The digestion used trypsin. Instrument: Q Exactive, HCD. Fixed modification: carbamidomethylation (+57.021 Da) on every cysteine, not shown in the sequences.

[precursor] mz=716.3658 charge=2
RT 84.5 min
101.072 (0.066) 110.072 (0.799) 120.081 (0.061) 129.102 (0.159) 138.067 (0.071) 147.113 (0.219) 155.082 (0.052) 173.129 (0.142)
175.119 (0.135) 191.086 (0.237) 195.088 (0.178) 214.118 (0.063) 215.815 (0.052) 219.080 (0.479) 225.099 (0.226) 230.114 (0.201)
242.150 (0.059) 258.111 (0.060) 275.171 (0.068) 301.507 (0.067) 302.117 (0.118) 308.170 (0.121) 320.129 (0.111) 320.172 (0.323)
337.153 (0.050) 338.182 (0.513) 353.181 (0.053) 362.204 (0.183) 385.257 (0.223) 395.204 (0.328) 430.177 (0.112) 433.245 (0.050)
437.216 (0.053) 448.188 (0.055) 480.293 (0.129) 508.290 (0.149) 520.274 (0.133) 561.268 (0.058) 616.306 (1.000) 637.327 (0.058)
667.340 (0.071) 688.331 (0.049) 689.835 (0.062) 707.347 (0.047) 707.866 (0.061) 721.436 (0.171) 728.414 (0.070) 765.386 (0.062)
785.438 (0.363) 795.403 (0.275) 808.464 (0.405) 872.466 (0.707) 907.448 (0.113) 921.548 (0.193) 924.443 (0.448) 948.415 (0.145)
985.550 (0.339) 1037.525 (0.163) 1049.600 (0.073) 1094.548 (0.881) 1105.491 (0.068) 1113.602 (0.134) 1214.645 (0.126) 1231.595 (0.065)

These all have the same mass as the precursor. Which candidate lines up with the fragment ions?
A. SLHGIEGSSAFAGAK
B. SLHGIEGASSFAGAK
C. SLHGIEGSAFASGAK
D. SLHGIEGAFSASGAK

Option: D; peptide: SLHGIEGAFSASGAK. Totals of matched b and y ions: 12 for A, 14 for B, 14 for C and 17 for D.

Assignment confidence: confident
Identified fragments:
110.072	Imm-H
120.081	Imm-F
129.102	y1-18
147.113	y1
173.129	a2
195.088	int(HG)
275.171	y3
308.170	int(LHG)
320.172	b3-18
338.182	b3
362.204	y4
395.204	b4
433.245	y5
437.216	int(HGIE)
480.293	a5
508.290	b5
520.274	y6
616.306	y13^2
637.327	b6
667.340	y7
765.386	b8
795.403	y9
924.443	y10
1037.525	y11
1094.548	y12
1231.595	y13